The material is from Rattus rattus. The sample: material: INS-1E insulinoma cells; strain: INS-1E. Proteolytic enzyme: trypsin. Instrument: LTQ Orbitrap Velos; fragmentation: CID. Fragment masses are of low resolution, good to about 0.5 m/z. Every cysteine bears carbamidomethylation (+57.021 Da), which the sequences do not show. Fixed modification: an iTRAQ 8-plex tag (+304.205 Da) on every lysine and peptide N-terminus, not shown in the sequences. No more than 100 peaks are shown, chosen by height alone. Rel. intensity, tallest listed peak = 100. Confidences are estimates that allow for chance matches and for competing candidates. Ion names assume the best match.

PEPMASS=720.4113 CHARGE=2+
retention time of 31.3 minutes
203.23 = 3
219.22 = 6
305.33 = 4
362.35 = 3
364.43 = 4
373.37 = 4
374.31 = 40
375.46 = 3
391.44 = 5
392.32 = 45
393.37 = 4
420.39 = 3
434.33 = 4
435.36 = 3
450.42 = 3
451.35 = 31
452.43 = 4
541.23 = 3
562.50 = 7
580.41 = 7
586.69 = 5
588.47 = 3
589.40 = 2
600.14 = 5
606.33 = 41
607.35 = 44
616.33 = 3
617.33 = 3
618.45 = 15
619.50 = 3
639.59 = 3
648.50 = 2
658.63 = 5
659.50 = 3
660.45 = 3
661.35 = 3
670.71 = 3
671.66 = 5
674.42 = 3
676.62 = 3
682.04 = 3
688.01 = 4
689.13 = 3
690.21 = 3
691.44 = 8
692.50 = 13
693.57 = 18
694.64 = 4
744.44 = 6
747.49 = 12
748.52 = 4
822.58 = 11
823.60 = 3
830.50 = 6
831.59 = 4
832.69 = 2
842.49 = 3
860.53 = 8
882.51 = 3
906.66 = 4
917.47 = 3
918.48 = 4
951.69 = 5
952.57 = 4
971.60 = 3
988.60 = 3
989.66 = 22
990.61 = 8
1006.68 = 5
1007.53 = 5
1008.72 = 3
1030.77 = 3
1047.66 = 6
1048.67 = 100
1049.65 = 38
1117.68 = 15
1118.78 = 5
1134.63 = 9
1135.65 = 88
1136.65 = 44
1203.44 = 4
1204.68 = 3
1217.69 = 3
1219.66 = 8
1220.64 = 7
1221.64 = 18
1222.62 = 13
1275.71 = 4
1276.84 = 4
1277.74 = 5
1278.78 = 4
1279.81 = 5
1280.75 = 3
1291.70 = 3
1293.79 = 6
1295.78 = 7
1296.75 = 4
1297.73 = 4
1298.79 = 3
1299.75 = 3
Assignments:
m/z 451.35: y(1)
m/z 580.41: y(2)
m/z 693.57: y(3)
m/z 822.58: y(4)
m/z 951.69: y(5)
m/z 1048.67: y(6)
m/z 392.32: b(1)
m/z 618.45: b(3)
m/z 747.49: b(4)
m/z 860.53: b(5)
m/z 989.66: b(6)
m/z 434.33: y(1)-NH3
m/z 562.50: y(2)-H2O
m/z 842.49: b(5)-H2O
m/z 971.60: b(6)-H2O
m/z 364.43: a(1)
m/z 393.37: b(1) 13C
m/z 452.43: y(1) 13C
m/z 619.50: b(3) 13C
m/z 694.64: y(3) 13C
m/z 748.52: b(4) 13C
m/z 823.60: y(4) 13C
m/z 990.61: b(6) 13C
m/z 1049.65: y(6) 13C
Proposed sequence: SPEELEK (confidence 65%); SPEEIEK (confidence 30%)
Measured neutral mass: 1438.808 Da